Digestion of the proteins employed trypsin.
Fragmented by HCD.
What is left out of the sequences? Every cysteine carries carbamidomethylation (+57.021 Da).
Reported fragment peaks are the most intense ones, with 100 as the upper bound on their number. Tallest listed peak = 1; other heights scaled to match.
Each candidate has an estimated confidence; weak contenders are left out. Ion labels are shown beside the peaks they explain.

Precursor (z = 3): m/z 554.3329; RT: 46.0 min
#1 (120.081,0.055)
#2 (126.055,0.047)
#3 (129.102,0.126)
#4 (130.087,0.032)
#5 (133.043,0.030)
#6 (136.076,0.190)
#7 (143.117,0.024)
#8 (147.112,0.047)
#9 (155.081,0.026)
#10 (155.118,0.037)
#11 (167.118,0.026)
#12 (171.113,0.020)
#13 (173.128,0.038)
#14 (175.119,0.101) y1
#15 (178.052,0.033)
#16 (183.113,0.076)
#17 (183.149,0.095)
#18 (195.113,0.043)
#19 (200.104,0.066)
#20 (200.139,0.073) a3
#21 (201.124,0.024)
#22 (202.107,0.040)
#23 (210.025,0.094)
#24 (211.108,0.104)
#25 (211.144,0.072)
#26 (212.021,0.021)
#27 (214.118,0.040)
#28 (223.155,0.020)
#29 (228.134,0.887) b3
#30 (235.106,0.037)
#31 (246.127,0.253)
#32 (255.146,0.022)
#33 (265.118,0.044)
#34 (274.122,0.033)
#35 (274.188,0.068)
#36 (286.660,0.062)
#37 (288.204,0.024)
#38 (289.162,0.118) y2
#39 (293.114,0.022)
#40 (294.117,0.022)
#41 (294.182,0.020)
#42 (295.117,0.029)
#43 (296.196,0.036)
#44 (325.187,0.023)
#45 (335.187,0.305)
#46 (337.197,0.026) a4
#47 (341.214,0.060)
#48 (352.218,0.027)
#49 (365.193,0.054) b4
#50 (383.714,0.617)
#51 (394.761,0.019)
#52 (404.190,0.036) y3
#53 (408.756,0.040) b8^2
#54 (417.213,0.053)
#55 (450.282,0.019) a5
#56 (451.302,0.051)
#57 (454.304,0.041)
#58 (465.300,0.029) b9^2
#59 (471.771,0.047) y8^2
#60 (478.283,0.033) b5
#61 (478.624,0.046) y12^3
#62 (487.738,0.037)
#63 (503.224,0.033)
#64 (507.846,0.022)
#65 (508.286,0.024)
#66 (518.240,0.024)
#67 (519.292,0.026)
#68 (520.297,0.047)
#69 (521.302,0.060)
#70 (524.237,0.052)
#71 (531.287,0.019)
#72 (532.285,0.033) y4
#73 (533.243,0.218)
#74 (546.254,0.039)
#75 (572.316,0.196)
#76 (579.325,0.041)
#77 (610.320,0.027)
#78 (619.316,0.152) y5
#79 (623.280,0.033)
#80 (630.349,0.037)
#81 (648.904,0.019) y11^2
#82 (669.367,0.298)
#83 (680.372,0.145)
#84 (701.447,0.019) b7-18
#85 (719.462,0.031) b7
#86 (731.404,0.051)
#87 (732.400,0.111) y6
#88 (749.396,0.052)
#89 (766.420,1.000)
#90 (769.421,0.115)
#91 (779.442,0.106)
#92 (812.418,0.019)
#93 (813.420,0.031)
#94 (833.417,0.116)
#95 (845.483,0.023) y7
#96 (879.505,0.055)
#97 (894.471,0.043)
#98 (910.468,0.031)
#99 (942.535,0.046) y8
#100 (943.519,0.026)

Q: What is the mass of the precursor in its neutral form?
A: 1659.977 Da, which is the difference m/z − 1.00728 multiplied by 3.

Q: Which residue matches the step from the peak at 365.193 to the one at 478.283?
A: A difference of 113.090 is observed; it matches leucine or isoleucine (L/I), residue mass 113.084.

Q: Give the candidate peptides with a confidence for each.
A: AGVHIKLPLLSKDNR
Estimated confidence: 0.99
Probable second peptide in the scan: INIPPPSVNR/2 at m/z 553.82, with y5 572.316, y6 669.367, y7 766.420, y8 879.505